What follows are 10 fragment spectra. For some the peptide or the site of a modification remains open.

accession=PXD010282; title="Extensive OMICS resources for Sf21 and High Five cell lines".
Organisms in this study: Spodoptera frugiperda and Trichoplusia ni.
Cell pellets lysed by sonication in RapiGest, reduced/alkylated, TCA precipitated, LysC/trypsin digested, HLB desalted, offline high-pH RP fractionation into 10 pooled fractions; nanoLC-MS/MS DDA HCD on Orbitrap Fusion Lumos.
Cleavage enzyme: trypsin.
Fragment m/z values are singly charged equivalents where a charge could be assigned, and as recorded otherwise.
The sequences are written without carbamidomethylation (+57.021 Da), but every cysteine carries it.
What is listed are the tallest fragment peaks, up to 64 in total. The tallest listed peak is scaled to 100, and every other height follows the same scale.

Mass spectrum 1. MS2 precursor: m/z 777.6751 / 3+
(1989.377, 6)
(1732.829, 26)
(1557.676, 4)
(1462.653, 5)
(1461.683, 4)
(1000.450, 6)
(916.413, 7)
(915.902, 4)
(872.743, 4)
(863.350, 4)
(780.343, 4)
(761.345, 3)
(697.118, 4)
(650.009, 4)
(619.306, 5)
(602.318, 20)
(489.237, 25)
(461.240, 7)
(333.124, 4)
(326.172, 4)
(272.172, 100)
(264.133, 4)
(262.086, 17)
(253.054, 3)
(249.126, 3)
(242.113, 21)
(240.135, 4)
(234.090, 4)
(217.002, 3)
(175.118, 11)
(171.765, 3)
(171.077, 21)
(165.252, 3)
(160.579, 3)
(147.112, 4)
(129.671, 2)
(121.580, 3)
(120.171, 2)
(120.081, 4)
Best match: unknown

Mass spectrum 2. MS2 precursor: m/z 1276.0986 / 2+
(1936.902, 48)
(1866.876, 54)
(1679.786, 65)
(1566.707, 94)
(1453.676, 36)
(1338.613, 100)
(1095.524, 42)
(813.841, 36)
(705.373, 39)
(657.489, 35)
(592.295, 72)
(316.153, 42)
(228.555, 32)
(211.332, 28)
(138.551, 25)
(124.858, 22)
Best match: AEISDVANAILDGADCVMLSGETAK as its M+1 isotope, probability 90%
Monoisotopic mass: 2549.1989 Da; Residues whose order the peaks leave open: A1-A9, L11-D12, G13-D15, C16-M18, S20-K25
Annotation: 316.153 [int ISD], 592.295 [y6], 705.373 [y7], 1095.524 [y10], 1338.613 [y13], 1566.707 [y15], 1679.786 [y16]

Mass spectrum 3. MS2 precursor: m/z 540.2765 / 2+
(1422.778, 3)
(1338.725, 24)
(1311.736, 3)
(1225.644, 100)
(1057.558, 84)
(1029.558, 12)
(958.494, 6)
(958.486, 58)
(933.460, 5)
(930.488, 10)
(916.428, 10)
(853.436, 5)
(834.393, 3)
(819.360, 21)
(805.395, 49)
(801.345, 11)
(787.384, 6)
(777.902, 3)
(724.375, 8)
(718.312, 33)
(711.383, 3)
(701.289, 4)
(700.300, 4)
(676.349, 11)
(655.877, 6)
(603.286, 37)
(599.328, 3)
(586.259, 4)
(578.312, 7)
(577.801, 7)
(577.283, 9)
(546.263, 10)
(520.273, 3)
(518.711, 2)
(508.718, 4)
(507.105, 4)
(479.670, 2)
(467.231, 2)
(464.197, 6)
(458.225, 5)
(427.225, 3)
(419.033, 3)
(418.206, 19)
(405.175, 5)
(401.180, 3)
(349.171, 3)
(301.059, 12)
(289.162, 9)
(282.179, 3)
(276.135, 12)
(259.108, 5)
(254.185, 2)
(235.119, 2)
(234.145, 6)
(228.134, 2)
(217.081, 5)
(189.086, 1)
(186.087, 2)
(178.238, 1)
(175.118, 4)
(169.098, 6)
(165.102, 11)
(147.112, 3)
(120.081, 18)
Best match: no peptide assigned

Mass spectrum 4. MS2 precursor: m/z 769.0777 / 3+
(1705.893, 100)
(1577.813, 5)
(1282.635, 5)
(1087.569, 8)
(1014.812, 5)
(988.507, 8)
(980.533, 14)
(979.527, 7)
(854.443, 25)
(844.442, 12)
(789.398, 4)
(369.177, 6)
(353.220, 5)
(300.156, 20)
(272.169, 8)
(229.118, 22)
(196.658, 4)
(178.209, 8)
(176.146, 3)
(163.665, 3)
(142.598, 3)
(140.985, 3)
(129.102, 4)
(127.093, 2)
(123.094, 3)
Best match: no confident match

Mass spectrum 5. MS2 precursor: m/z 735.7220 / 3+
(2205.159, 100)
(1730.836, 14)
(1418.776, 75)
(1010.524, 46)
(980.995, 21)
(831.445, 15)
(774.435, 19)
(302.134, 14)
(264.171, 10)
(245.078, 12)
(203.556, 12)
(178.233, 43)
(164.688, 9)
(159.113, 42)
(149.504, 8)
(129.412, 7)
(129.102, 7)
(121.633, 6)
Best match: SVDEIDKPEPQRPAPTAQVK, probability 60%
Annotation: 129.102 [y1-H2O], 159.113 [a2], 302.134 [b3], 831.445 [y15^2], 1418.776 [y13], 2205.159 [prec]

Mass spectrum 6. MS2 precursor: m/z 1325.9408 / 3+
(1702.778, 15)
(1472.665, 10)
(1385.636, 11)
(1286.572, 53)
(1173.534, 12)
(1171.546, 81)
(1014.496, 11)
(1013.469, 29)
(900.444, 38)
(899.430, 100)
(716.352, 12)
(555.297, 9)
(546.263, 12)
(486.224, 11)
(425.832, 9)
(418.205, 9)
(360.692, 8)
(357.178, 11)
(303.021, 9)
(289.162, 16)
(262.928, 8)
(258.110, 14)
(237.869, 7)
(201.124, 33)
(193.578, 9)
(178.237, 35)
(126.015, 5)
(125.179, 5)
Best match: DIQEPM[+15.9949]LNVASSMAGNPFSGLVDNSVDGTNPQQGAENR, probability 50%; DIQEPMLNVASSM[+15.9949]AGNPFSGLVDNSVDGTNPQQGAENR, probability 40%
The site of the modification is ambiguous.
Annotation (best match): 201.124 [a2], 258.110 [int QE], 289.162 [y2], 357.178 [b3], 418.205 [y3], 486.224 [b4], 546.263 [y5], 899.430 [y8], 1013.469 [y9], 1171.546 [y11], 1286.572 [y12], 1385.636 [y13], 1472.665 [y14]

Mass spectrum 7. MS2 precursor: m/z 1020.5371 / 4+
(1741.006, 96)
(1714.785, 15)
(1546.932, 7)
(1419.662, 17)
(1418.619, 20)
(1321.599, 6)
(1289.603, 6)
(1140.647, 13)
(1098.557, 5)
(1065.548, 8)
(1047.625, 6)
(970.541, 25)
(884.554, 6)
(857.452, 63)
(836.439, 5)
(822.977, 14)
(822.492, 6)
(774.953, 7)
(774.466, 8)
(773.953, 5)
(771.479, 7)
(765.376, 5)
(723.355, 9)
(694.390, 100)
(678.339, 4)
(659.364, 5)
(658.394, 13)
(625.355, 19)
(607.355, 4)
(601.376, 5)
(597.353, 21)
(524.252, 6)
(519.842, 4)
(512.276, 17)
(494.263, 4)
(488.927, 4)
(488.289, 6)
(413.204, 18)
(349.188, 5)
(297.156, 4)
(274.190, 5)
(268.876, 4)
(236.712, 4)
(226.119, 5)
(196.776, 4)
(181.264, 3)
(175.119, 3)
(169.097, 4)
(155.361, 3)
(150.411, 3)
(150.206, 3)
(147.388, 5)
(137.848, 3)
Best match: PSIDVLPPPGPPM[+15.9949]EMPLEEPQAPPPPVIGIIYPPPEVR, probability 45%; PSIDVLPPPGPPMEM[+15.9949]PLEEPQAPPPPVIGIIYPPPEVR, probability 45%
The site of the modification is ambiguous.
Annotation (best match): 169.097 [int AP], 175.119 [y1], 226.119 [int PQ], 274.190 [y2], 297.156 [int PQA], 349.188 [int PPPG], 413.204 [b4], 488.289 [int PPPPV], 494.263 [b5-H2O], 512.276 [b5], 601.376 [int PPPPVI], 607.355 [b6-H2O], 625.355 [b6], 694.390 [y6], 773.953 [y14^2], 822.492 [y15^2], 857.452 [y7], 970.541 [y8], 1140.647 [y10], 1741.006 [y16]

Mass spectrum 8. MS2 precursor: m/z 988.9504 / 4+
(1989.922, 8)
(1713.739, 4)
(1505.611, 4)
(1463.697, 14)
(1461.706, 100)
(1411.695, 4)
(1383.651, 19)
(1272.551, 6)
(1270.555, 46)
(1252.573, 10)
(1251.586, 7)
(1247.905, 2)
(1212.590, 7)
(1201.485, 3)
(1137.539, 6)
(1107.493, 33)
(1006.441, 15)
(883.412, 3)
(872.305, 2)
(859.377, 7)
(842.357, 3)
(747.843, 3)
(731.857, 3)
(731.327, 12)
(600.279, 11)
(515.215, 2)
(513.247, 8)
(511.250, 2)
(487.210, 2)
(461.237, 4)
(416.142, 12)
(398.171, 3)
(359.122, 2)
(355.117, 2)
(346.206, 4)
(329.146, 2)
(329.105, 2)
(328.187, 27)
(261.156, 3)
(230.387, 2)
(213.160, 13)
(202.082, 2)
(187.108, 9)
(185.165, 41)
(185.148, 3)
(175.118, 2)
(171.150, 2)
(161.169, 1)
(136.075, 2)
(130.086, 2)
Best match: VIDVNSLTTSHSIGQADENEESDQIYTFQMSHDNK, probability 90%
Monoisotopic mass: 3951.7705 Da; Residues whose order the peaks leave open: V1-I2, V4-E21, S22-Q24, H32-D33, N34-K35
Annotation: 130.086 [y1-NH3], 136.075 [imm. Y], 185.165 [a2], 202.082 [int NS], 213.160 [b2], 261.156 [y2], 328.187 [b3], 329.146 [int DVN], 359.122 [int DEN], 513.247 [y4], 600.279 [y5], 731.327 [y6], 747.843 [y12-NH3^2], 842.357 [y7-NH3], 859.377 [y7], 1006.441 [y8], 1107.493 [y9], 1270.555 [y10], 1383.651 [y11], 1713.739 [y14]

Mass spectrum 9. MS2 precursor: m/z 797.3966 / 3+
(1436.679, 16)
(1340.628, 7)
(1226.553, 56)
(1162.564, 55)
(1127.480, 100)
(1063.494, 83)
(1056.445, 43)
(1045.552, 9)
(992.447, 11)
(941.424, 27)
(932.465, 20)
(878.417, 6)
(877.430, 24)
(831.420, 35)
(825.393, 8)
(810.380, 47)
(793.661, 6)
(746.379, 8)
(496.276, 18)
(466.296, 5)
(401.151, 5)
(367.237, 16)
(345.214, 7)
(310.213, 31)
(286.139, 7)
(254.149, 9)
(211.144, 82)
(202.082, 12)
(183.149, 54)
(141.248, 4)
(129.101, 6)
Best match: none found

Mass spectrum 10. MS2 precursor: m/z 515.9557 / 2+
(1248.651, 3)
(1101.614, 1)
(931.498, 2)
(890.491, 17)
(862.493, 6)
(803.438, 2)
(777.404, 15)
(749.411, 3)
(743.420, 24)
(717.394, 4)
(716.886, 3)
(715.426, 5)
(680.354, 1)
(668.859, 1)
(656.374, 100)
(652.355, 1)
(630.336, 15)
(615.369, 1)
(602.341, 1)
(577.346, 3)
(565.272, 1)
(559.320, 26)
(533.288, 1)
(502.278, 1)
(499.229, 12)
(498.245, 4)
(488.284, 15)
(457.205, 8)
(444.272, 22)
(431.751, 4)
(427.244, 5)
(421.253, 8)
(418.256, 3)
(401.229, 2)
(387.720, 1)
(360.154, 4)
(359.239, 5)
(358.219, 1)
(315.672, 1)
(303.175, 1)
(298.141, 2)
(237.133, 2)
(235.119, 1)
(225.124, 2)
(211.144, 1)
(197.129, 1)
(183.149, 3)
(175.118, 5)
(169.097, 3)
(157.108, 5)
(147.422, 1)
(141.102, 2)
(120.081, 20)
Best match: no peptide assigned